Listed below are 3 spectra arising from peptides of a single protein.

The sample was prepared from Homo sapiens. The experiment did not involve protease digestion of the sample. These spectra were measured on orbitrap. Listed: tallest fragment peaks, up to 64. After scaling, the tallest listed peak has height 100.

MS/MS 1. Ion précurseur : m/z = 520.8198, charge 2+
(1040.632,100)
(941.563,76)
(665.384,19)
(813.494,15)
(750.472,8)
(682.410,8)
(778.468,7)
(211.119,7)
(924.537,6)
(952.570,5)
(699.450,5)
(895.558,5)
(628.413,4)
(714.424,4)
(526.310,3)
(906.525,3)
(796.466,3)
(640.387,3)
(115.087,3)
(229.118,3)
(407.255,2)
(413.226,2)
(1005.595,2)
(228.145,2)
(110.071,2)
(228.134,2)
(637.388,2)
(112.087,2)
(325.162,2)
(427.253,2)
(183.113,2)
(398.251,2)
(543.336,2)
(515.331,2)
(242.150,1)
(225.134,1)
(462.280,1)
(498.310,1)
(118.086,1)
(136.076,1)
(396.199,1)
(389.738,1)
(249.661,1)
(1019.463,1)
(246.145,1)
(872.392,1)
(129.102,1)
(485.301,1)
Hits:
#1 ARNALRLQV [confident]
Labelled peaks: imm. R-NH3 (112.087); y1 (118.086); b2-NH3 (211.119); y2-H2O (228.134); b2 (228.145); y2-NH3 (229.118); y2 (246.145); b3-NH3 (325.162); b7-NH3++ (389.738); b4-NH3 (396.199); b7++ (398.251); b4 (413.226); b8++ (462.280); y8++ (485.301); y4 (515.331); b5 (526.310); y5 (628.413); b6-NH3 (665.384); b6 (682.410); y6 (699.450); b7-NH3 (778.468); y7-NH3 (796.466); y7 (813.494); b8-NH3 (906.525); y8-NH3 (952.570); precursor (1040.632)

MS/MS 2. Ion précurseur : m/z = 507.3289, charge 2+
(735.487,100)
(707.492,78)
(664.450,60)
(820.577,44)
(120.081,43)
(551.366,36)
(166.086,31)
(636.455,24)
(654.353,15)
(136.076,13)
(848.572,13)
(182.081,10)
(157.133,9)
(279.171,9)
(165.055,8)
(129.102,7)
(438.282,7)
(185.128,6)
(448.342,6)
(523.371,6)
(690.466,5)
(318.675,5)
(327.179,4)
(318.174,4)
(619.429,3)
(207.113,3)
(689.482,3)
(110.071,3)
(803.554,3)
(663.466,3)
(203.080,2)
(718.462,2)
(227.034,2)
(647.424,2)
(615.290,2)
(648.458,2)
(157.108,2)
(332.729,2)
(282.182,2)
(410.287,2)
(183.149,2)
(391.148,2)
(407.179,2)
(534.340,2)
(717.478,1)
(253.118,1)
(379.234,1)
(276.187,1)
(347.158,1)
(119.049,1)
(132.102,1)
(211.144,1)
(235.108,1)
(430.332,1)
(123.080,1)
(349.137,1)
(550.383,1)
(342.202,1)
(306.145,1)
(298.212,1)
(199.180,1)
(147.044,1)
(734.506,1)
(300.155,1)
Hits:
#1 RPLALLALF [confident]
Labelled peaks: imm. F (120.081); LA-CO internal (157.133); y1 (166.086); PL-CO internal (183.149); LA internal (185.128); PL internal (211.144); b5++ (276.187); y2 (279.171); PLA internal (282.182); LAL internal (298.212); b6++ (332.729); a4 (410.287); b4 (438.282); a5 (523.371); b5-NH3 (534.340); b5 (551.366); a6 (636.455); b6 (664.450); a7 (707.492); b7-H2O (717.478); b7-NH3 (718.462); b7 (735.487); a8 (820.577); b8 (848.572)

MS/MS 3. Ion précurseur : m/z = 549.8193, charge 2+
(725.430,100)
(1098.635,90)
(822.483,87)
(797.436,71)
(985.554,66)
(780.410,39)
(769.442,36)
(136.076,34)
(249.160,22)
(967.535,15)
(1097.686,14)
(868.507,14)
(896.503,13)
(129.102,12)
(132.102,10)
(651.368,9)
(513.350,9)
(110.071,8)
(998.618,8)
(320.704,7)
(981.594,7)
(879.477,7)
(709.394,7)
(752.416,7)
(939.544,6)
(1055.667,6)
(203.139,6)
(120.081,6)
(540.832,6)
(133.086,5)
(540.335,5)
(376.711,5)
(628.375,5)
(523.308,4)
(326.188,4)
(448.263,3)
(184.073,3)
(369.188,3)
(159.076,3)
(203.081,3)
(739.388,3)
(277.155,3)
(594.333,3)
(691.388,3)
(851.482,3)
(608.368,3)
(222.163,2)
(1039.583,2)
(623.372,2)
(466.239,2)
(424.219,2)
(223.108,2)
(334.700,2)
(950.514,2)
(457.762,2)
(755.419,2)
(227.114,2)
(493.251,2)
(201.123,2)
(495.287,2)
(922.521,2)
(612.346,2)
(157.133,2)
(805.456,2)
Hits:
#1 LYPPDRPKL [confident]
Labelled peaks: y1 (132.102); imm. Y (136.076); a2 (249.160); b2 (277.155); PDR internal (369.188); PPDR internal (466.239); y4 (513.350); PDRPK internal (594.333); y5 (628.375); PPDRPK internal (691.388); y6 (725.430); y7-NH3 (805.456); y7 (822.483); a8 (939.544); b8-NH3 (950.514); b8 (967.535); y8 (985.554); precursor (1098.635)

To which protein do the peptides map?
Sialoadhesin (SIGLEC1, Q9BZZ2).